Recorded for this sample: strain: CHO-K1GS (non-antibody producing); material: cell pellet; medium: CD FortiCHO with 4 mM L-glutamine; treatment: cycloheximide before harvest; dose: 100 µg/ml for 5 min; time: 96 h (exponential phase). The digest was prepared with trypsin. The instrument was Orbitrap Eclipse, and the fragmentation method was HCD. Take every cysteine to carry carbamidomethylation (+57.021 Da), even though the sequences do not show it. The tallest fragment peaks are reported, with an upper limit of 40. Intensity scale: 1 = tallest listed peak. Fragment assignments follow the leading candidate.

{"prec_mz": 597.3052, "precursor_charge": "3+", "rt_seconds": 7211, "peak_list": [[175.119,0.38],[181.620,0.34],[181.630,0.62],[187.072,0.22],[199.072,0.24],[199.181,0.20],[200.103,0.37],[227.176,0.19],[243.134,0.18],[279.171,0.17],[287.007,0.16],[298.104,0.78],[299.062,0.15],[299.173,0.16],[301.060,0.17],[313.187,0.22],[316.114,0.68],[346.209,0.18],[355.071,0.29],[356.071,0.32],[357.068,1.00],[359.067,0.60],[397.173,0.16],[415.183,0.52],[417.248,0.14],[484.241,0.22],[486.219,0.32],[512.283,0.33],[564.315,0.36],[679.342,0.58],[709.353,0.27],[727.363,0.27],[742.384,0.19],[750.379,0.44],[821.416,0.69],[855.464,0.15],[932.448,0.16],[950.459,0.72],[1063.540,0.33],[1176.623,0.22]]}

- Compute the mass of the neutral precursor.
  Result 1788.894 Da; calc: (m/z − 1.00728) × 3.

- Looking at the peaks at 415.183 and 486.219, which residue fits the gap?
  Difference 71.036, in line with alanine (A) (residue mass 71.037).

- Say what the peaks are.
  {"346.209": "y3 +AQK", "417.248": "y4 +A", "564.315": "y5 +F", "679.342": "y6 +D", "750.379": "y7 +A", "821.416": "y8 +A", "950.459": "y9 +E", "1063.540": "y10 +L", "1176.623": "y11 +L", "187.072": "b2 +(ac)-GS", "316.114": "b3 +E", "415.183": "b4 +V", "486.219": "b5 +A", "727.363": "b7 +QL", "932.448": "y9-H2O", "298.104": "b3-H2O", "397.173": "b4-H2O", "709.353": "b7-H2O", "199.181": "internal LL-CO", "200.103": "internal AQ", "227.176": "internal LL", "243.134": "internal LE", "299.173": "internal VAQ", "313.187": "internal AQL"}

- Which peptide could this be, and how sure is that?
  (ac)-GSEVAQLLEAADFAAQK
Confidence: 0.99